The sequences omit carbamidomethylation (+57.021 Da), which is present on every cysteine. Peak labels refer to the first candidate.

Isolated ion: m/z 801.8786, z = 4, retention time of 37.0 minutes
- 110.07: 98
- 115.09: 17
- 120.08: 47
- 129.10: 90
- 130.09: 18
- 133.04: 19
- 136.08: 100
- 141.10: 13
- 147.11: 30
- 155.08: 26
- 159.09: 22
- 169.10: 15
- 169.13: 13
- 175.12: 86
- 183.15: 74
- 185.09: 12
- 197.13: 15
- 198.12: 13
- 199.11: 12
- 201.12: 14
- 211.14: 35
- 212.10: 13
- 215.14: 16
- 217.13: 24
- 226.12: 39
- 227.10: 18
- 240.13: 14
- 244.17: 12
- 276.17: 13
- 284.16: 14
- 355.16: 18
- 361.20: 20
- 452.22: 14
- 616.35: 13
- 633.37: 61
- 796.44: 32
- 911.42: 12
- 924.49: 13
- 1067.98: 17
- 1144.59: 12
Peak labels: 175.12: y(1) +R; 633.37: y(5); 796.44: y(6) +Y; 924.49: y(7) +Q; 1067.98: y(17)++; 211.14: b(2) +PL; 616.35: y(5)-NH3; 183.15: a(2); 197.13: int. TL-H2O; 198.12: int. PQ-CO; 201.12: int. SI; 215.14: int. TL; 226.12: int. PQ; 355.16: int. PQE; 452.22: int. PPQE; 110.07: imm(H); 120.08: imm(F); 133.04: imm(C(cam)); 136.08: imm(Y)
Proposed sequence: PLPPQEASIHAQDRDNCMGYQYPFTLR (confidence 90%)
Modifications: only the fixed ones; Elemental formula: C140H210N40O43S2; Monoisotopic mass: 3203.4917 Da; Precursor error: -2.0 ppm; Neutral mass: 3203.485 Da; Order not shown by the fragments: P1-L2, P3-H10, A11-Y20, P23-L26

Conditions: Experimental condition: run type: standard. Fragmentation was done with HCD. No biological sample was used; the peptides were synthesised.